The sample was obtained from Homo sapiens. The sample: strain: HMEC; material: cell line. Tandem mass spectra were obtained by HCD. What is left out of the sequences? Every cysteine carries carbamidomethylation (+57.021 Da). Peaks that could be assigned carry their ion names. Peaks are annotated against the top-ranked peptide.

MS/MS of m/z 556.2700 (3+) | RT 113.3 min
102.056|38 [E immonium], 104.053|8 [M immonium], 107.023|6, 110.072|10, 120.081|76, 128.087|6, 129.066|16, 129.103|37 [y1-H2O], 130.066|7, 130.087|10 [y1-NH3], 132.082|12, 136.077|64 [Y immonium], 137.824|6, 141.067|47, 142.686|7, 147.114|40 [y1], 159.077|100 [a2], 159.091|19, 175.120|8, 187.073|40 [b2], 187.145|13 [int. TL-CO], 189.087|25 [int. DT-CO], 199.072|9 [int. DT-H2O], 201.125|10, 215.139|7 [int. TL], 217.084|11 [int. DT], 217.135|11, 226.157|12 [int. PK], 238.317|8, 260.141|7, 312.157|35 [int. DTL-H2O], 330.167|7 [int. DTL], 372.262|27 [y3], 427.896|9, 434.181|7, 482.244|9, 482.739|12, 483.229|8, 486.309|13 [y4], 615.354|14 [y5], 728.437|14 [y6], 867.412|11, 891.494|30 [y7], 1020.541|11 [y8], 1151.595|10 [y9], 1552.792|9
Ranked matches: {"GEDTLMEYLENPKK": "strong, 90%"}
Elemental formula: C72H115N17O26S | Explained intensity: 64% | Protein match: Cytochrome c (CYCS, P99999) | Organism: Homo sapiens | Measured neutral mass: 1665.788 Da | Residues the ladder does not order: G1-E2, D3-L5, P12-K13